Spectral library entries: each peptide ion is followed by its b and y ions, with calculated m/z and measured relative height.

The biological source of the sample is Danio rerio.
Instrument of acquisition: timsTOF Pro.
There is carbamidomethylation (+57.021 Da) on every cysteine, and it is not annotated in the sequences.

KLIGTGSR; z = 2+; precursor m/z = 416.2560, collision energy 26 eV
262.151|29% <y2>
319.172|8% <y3>
355.270|100% <b3>
420.220|38% <y4>
477.242|82% <y5>
590.326|56% <y6>
703.410|45% <y7>

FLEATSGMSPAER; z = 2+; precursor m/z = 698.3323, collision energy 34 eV
261.160|24% <b2>
375.199|27% <y3>
390.202|42% <b3>
461.239|20% <b4>
472.251|29% <y4>
559.283|100% <y5>
562.287|35% <b5>
649.319|21% <b6>
690.324|20% <y6>
706.341|37% <b7>
747.345|41% <y7>
834.377|70% <y8>
837.381|13% <b8>
924.413|19% <b9>
935.425|31% <y9>
1006.462|30% <y10>
1021.466|27% <b10>
1092.503|13% <b11>
1135.505|33% <y11>
1248.589|10% <y12>

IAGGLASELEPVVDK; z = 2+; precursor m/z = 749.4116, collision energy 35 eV
262.140|19% <y2>
299.171|20% <b4>
361.208|18% <y3>
412.255|18% <b5>
460.277|29% <y4>
483.293|9% <b6>
557.329|100% <y5>
570.325|18% <b7>
686.372|26% <y6>
699.367|15% <b8>
799.456|47% <y7>
812.451|7% <b9>
928.499|22% <y8>
941.494|10% <b10>
1015.531|38% <y9>
1038.547|10% <b11>
1086.568|29% <y10>
1137.615|16% <b12>
1199.652|3% <y11>
1236.683|25% <b13>
1256.673|18% <y12>
1313.695|13% <y13>
1351.710|5% <b14>
1384.732|15% <y14>

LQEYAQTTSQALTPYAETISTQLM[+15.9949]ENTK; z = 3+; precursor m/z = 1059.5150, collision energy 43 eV
242.150|51% <b2>
248.160|12% <y2>
362.203|49% <y3>
371.193|39% <b3>
440.216|53% <y7²⁺>
491.246|51% <y4>
534.255|48% <y9²⁺>
534.256|44% <b4>
590.798|31% <y10²⁺>
605.293|88% <b5>
638.281|61% <y5>
641.321|36% <y11²⁺>
705.843|29% <y12²⁺>
733.352|97% <b6>
741.361|32% <y13²⁺>
751.365|84% <y6>
822.893|76% <y14²⁺>
834.399|73% <b7>
871.419|79% <y15²⁺>
879.424|100% <y7>
921.943|45% <y16²⁺>
935.447|41% <b8>
980.472|24% <y8>
1014.004|13% <y18²⁺>
1022.479|12% <b9>
1067.504|61% <y9>
1150.537|41% <b10>
1180.588|48% <y10>
1221.575|28% <b11>
1222.597|12% <y22²⁺>
1281.635|32% <y11>
1286.626|15% <y23²⁺>
1322.145|13% <y24²⁺>
1334.659|31% <b12>
1410.678|44% <y12>
1435.706|12% <b13>

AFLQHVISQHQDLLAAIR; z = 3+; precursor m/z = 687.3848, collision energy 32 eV
219.113|100% <b2>
332.197|51% <b3>
430.277|61% <y4>
518.799|63% <y9²⁺>
543.361|14% <y5>
597.314|13% <b5>
656.445|48% <y6>
682.886|76% <y12²⁺>
696.383|28% <b6>
759.397|89% <b13²⁺>
771.472|28% <y7>
800.950|66% <y14²⁺>
809.467|34% <b7>
864.979|15% <y15²⁺>
899.531|75% <y8>
921.521|85% <y16²⁺>
1024.557|14% <b9>
1251.680|14% <y11>
1364.765|37% <y12>

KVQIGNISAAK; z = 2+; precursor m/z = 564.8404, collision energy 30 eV
218.150|12% <y2>
228.171|18% <b2>
289.187|30% <y3>
356.229|21% <b3>
376.219|52% <y4>
469.313|20% <b4>
489.303|12% <y5>
526.335|12% <b5>
603.346|27% <y6>
640.378|19% <b6>
660.367|100% <y7>
753.462|16% <b7>
773.452|53% <y8>
840.494|19% <b8>
901.510|68% <y9>
911.531|18% <b9>
982.568|18% <b10>
1000.579|22% <y10>

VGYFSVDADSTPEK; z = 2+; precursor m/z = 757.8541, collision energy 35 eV
320.160|54% <b3>
373.208|61% <y3>
467.229|65% <b4>
474.256|38% <y4>
554.261|62% <b5>
561.288|100% <y5>
653.329|31% <b6>
676.315|28% <y6>
747.352|28% <y7>
768.356|32% <b7>
862.379|25% <y8>
961.447|69% <y9>
1048.479|13% <y10>
1195.548|49% <y11>
1239.553|54% <b12>

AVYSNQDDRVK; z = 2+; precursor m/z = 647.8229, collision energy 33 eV
334.176|36% <b3>
402.282|86% <y3>
421.208|53% <b4>
517.309|26% <y4>
535.251|78% <b5>
632.336|10% <y5>
663.310|24% <b6>
760.395|78% <y6>
778.337|17% <b7>
874.438|26% <y7>
893.364|15% <b8>
961.470|100% <y8>
1049.465|25% <b9>
1124.533|72% <y9>
1148.533|10% <b10>

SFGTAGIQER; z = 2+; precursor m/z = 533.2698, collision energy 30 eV
235.108|100% <b2>
393.177|83% <b4>
432.220|98% <y3>
464.214|17% <b5>
545.304|63% <y4>
602.326|23% <y5>
673.363|62% <y6>
774.410|21% <y7>

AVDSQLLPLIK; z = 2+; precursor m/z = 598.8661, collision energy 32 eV
286.140|79% <b3>
470.334|100% <y4>
583.418|60% <y5>
696.502|61% <y6>
824.560|66% <y7>
911.592|29% <y8>

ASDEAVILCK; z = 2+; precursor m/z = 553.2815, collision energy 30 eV
274.103|100% <b3>
307.143|68% <y2>
403.146|71% <b4>
420.228|96% <y3>
474.183|60% <b5>
533.312|90% <y4>
573.251|63% <b6>
632.380|16% <y5>
703.417|55% <y6>
832.460|71% <y7>
947.487|13% <y8>
1034.519|33% <y9>

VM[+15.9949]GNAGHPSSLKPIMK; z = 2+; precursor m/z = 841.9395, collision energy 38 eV
247.111|8% <b2>
278.153|24% <y2>
304.133|5% <b3>
391.237|14% <y3>
418.175|23% <b4>
488.290|98% <y4>
489.213|17% <b5>
546.234|3% <b6>
616.385|15% <y5>
683.293|100% <b7>
729.469|10% <y6>
780.346|6% <b8>
816.501|18% <y7>
867.378|2% <b9>
903.533|9% <y8>
954.410|13% <b10>
1000.586|51% <y9>
1067.494|9% <b11>
1137.645|13% <y10>
1194.666|10% <y11>
1195.589|21% <b12>
1265.703|11% <y12>
1379.746|4% <y13>
1405.726|4% <b14>
1436.768|7% <y14>